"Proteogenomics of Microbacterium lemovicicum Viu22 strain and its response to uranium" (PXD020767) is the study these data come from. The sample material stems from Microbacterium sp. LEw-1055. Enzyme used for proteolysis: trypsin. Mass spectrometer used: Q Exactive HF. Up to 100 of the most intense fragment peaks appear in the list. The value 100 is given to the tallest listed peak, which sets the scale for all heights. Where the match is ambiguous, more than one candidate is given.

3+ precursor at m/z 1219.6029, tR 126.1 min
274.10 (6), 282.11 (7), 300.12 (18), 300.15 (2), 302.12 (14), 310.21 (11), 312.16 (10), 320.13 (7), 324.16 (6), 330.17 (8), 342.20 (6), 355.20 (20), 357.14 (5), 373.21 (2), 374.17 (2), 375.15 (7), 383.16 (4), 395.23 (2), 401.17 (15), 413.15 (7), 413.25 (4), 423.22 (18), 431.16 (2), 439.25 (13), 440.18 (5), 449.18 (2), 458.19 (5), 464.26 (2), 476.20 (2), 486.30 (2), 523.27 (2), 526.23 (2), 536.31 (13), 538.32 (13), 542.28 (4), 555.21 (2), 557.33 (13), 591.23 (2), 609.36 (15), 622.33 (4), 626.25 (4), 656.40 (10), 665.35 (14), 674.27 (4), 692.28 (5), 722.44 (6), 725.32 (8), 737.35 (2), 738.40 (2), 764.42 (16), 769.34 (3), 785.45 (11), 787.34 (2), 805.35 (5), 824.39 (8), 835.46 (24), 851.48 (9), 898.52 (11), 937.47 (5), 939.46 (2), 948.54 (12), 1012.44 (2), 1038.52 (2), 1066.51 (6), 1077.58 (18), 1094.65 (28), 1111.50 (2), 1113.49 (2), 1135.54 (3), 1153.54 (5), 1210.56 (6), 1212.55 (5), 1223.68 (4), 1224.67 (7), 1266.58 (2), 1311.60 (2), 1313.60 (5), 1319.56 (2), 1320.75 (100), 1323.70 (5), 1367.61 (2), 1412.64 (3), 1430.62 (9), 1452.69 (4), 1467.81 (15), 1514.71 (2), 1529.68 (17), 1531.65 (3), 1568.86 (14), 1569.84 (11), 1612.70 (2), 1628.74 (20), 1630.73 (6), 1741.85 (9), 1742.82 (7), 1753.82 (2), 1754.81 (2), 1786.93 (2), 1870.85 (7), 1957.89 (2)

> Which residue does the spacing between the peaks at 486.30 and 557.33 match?
The spacing comes out at 71.03. That corresponds to alanine (A), residue mass 71.04.

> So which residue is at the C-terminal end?
Lysine, i.e. K.

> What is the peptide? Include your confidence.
{"DTTTGDTLSDSAHQVVLESMTFPEPVIEVAIEPK": "almost certain"}

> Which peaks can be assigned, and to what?
mz,ion
274.10,int. TGD
300.12,b(3)-H2O
300.15,int. EVA
302.12,int. SMT-H2O
310.21,int. PVI
312.16,int. DTL-H2O
320.13,int. SMT
324.16,int. PEP
330.17,int. DTL
342.20,int. VLE
355.20,y(3)-H2O
373.21,y(3)
375.15,int. TTGD
401.17,b(4)-H2O
423.22,int. PEPV
439.25,int. EPVI
458.19,b(5)-H2O
464.26,int. HQVV
476.20,b(5)
486.30,y(4)
536.31,int. PEPVI
538.32,int. PVIEV
557.33,y(5)
591.23,b(6)
609.36,int. PVIEVA
656.40,y(6)
665.35,int. PEPVIE
674.27,b(7)-H2O
692.28,b(7)
785.45,y(7)
787.34,b(8)-H2O
805.35,b(8)
898.52,y(8)
1094.65,y(10)
1223.68,y(11)
1320.75,y(12)
1430.62,b(14)
1467.81,y(13)
1529.68,b(15)
1568.86,y(14)
1628.74,b(16)
1741.85,b(17)
1786.93,y(16)
1870.85,b(18)
1957.89,b(19)

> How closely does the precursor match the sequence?
That is an error of +1.5 ppm, since the calculated m/z is 1219.6011.

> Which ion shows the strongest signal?
That peak, m/z 1320.75, is y(12): the last 12 residues (PEPVIEVAIEPK), charge 1+.